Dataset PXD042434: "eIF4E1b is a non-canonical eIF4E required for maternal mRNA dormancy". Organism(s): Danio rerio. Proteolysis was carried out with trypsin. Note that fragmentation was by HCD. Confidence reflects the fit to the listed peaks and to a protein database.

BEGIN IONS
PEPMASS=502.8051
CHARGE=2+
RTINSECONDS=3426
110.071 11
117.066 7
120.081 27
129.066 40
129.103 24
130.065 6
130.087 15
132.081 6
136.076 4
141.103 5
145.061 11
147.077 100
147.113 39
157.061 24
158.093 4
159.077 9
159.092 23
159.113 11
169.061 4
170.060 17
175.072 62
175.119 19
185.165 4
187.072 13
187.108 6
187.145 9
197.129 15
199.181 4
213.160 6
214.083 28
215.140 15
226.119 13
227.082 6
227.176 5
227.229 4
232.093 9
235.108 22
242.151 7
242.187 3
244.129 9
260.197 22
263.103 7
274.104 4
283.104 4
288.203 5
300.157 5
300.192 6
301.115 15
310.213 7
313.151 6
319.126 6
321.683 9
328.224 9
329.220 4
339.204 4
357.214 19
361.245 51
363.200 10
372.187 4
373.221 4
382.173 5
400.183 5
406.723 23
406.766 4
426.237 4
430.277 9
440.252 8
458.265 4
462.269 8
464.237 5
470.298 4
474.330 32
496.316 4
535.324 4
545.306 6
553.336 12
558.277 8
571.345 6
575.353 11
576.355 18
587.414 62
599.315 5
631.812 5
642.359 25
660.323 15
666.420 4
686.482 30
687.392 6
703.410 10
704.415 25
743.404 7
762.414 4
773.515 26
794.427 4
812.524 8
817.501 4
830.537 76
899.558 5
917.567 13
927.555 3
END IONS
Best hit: SSGSVLITLK
Confidence: 99%
Modifications: none
Monoisotopic mass: 1003.5914 Da
Mass error: +4.3 ppm
Share of listed intensity explained: 60%
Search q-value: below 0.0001
Source protein: Signal recognition particle 14 kDa protein (srp14, Q4V9I5)
Matched peaks: 147.113: y1; 260.197: y2; 361.245: y3; 474.330: y4; 587.414: y5; 686.482: y6; 773.515: y7; 830.537: y8; 917.567: y9; 175.072: b2; 232.093: b3; 319.126: b4; 129.103: y1-H2O; 130.087: y1-NH3; 242.187: y2-H2O; 812.524: y8-H2O; 406.766: y8-H2O^2; 899.558: y9-H2O; 157.061: b2-H2O; 214.083: b3-H2O; 301.115: b4-H2O; 400.183: b5-H2O; 147.077: a2; 117.066: int SG-CO; 145.061: int SG; 159.113: int SV-CO; 185.165: int VL-CO; 187.108: int SV; 187.145: int IT-CO; 197.129: int IT-H2O; 199.181: int LI-CO; 213.160: int VL; 215.140: int IT; 226.119: int GSV-H2O; 227.176: int LI; 244.129: int GSV; 300.192: int SVL; 310.213: int LIT-H2O; 328.224: int LIT; 357.214: int GSVL
Further peaks fit a co-eluting peptide: DAIQLVSTR [z=2] - 175.119: y1; 187.072: b2; 300.157: b3; 363.200: y3; 462.269: y4; 575.353: y5; 703.410: y6